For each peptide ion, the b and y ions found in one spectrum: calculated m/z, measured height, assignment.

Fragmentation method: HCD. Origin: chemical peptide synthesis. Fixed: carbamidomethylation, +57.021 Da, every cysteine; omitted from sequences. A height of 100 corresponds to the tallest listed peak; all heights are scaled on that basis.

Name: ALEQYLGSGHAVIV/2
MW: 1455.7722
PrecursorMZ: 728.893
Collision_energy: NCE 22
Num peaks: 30
118.0863 4 y1
185.1284 23 b2
231.1703 87 y2
314.1711 14 b3
330.2387 2 y3
442.2296 17 b4
528.7591 4 b10^2
538.3348 1 y5
564.2776 33 b11^2
572.3115 10 y11^2
595.3562 9 y6
605.2930 33 b5
613.8118 100 b12^2
636.8328 13 y12^2
670.3539 80 b13^2
682.3882 10 y7
693.3748 1 y13^2
718.3770 29 b6
739.4097 57 y8
775.3985 6 b7
852.4938 32 y9
862.4305 5 b8
919.4520 1 b9
1015.5571 24 y10
1056.5109 4 b10
1127.5480 10 b11
1143.6157 12 y11
1226.6165 84 b12
1272.6583 7 y12
1339.7004 3 b13

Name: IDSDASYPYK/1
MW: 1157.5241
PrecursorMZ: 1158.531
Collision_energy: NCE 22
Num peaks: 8
407.2289 100 y3
570.2922 19 y4
589.2464 3 b6
657.3243 12 y5
728.3614 20 y6
752.3098 13 b7
930.4203 32 y8
1012.4258 4 b9

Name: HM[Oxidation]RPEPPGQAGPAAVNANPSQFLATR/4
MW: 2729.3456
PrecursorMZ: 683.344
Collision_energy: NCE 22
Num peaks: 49
175.1190 4 y1
276.1666 8 y2
285.1016 1 b2
304.1818 1 y5^2
334.1527 1 b5^2
347.2037 16 y3
368.2110 1 y6^2
392.1856 2 b11^3
411.7271 1 y7^2
424.5365 9 b12^3
441.2027 1 b3
448.2155 22 b13^3
459.7162 1 b8^2
460.2534 100 y8^2
471.8946 52 b14^3
504.9174 35 b15^3
517.2749 23 y9^2
523.7454 6 b9^2
542.9317 20 b16^3
552.7935 5 y10^2
559.2640 9 b10^2
566.6107 88 b17^3
587.7747 17 b11^2
604.6251 8 b18^3
607.3562 17 y5
609.8149 6 y11^2
636.3011 1 b12^2
636.9760 2 b19^3
659.3491 4 y12^2
665.9866 2 b20^3
667.2980 5 b5
671.8197 38 b13^2
707.3383 95 b14^2
735.4148 14 y6
756.8724 60 b15^2
757.6956 6 b22^3
795.3903 1 b23^3
813.8939 31 b16^2
822.4468 12 y7
849.4125 30 b17^2
906.4339 46 b18^2
919.4996 82 y8
1033.5425 19 y9
1062.5056 2 b21^2
1104.5796 6 y10
1117.5208 1 b10
1136.0398 1 b22^2
1174.5422 1 b11
1218.6226 6 y11

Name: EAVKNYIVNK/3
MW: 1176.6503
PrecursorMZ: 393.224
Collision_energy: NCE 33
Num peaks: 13
147.1128 49 y1
180.6157 3 y3^2
201.0870 5 b2
237.1577 2 y4^2
261.1557 61 y2
300.1554 2 b3
360.2242 100 y3
439.7584 8 y7^2
473.3082 22 y4
542.2933 7 b5
636.3715 4 y5
705.3566 4 b6
750.4145 8 y6

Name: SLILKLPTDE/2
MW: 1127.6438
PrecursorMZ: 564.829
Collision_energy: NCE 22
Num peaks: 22
148.0604 10 y1
201.1234 96 b2
263.0874 14 y2
314.2074 56 b3
364.1351 2 y3
383.2653 1 b7^2
408.2291 1 y7^2
427.2915 16 b4
433.7891 1 b8^2
461.1878 30 y4
464.7711 73 y8^2
491.3026 3 b9^2
521.3132 3 y9^2
555.3865 4 b5
574.2719 19 y5
668.4705 16 b6
702.3668 48 y6
765.5233 1 b7
815.4509 100 y7
866.5710 8 b8
928.5350 90 y8
981.5979 7 b9

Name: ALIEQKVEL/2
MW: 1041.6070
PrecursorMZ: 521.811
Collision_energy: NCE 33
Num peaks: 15
132.1019 29 y1
185.1284 100 b2
261.1445 6 y2
298.2125 16 b3
360.2129 2 y3
427.2551 7 b4
429.7502 8 y7^2
488.3079 39 y4
555.3137 6 b5
616.3665 44 y5
683.4086 6 b6
745.4091 64 y6
782.4771 16 b7
858.4931 41 y7
911.5197 11 b8

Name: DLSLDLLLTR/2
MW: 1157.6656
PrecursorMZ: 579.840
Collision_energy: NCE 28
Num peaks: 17
175.1190 3 y1
229.1183 35 b2
276.1666 11 y2
316.1503 23 b3
389.2507 16 y3
422.2686 1 y7^2
429.2344 4 b4
465.7846 1 y8^2
502.3347 20 y4
544.2613 6 b5
615.4188 20 y5
657.3454 5 b6
730.4457 67 y6
770.4294 3 b7
843.5298 30 y7
883.5135 1 b8
930.5618 100 y8

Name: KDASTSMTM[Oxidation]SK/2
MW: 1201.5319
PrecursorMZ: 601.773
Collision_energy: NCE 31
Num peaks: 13
147.1128 48 y1
234.1448 35 y2
244.1292 40 b2
315.1663 20 b3
482.2279 14 y4
613.2684 13 y5
700.3004 24 y6
721.3185 11 b7
801.3481 37 y7
888.3801 49 y8
959.4172 71 y9
1056.4336 19 b10
1074.4442 100 y10